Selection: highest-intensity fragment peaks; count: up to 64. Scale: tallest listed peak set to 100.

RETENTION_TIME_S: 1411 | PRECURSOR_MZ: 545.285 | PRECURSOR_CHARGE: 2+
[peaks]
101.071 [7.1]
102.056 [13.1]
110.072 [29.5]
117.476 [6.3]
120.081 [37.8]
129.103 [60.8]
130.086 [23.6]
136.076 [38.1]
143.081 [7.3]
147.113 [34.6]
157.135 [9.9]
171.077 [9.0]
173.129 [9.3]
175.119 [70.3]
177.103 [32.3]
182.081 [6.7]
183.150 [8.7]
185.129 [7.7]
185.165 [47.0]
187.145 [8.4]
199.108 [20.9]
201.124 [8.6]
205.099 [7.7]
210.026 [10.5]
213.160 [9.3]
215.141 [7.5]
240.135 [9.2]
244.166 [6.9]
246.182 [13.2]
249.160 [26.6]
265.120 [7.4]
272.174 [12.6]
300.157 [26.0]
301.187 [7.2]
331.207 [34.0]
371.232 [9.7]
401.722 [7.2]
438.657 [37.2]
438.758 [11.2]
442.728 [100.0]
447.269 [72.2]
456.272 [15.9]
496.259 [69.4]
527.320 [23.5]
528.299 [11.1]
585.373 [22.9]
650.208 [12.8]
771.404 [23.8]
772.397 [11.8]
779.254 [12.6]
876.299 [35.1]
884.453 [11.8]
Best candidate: TPTSQQKGSR
Certainty: leaning
Observed mass: 1088.555 Da
Explained peaks:
101.071	imm(Q)
175.119	y1
199.108	b2
300.157	b3
447.269	y4
771.404	b7

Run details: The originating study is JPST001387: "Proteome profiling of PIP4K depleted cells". Derived from Homo sapiens. Experimental condition: strain: U2OS; material: cells. The protein sample was treated with trypsin for digestion. Acquired on Q Exactive.